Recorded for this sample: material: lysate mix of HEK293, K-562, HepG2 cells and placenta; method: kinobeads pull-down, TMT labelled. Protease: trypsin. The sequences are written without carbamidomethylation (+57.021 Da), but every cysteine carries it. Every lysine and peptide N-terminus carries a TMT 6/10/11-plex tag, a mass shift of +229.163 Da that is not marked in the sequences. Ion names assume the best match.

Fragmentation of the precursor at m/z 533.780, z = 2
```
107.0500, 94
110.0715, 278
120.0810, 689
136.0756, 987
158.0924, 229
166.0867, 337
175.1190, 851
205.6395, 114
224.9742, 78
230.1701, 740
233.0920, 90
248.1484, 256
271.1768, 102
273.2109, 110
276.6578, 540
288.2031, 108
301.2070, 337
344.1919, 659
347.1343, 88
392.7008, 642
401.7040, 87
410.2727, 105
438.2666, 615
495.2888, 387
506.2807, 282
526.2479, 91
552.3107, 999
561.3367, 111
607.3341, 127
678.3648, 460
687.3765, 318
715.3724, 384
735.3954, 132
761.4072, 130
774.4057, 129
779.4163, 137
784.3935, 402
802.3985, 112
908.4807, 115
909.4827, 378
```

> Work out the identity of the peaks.
b4 (552.31); immonium Y (136.08); cleaved tag (230.17); immonium F (120.08); b6-H2O++ (392.70); b2 (438.27); b4++ (276.66); b6-H2O (784.39); b3 (495.29); b5 (715.37); y1 (166.09); b1 (301.21); a5 (687.38); immonium H (110.07); a6 (774.41); b6 (802.40); a1 (273.21); a2 (410.27); b6++ (401.70)

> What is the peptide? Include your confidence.
AHGGYSVF [99%]